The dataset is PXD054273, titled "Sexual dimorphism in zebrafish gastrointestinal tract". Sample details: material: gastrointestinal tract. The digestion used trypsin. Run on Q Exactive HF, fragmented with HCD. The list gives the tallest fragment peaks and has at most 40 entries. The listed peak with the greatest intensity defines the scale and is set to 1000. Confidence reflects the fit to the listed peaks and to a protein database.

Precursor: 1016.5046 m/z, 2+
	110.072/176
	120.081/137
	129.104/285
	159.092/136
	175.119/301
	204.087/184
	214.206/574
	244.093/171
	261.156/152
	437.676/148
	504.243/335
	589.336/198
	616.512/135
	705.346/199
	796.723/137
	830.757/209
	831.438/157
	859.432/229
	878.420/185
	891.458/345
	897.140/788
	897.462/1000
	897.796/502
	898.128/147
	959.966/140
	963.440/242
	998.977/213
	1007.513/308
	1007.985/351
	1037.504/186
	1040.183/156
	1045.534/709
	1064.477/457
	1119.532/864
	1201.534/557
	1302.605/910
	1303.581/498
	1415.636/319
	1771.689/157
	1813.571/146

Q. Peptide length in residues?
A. Number of residues: 17.

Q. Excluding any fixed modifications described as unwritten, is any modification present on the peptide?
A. No, none.

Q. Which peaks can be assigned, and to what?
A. 175.119 y1, 705.346 y6, 963.440 y8, 1064.477 y9, 1201.534 y10, 1302.605 y11, 959.966 y16^2, 261.156 b2, 504.243 b4, 1007.513 prec-H2O^2, 1007.985 prec-NH3^2, 110.072 imm(H), 120.081 imm(F)

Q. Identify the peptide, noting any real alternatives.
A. LFQDLLTHTEESSENIR
How sure: 99%

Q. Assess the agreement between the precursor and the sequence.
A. From the calculated m/z, 1016.5027, an error of +1.8 ppm follows.

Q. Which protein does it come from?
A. Uncharacterized protein isoform X1 (LOC137491183, A0AC58JCK3), residues 647 to 663; it is shared, with other genes numbering 25.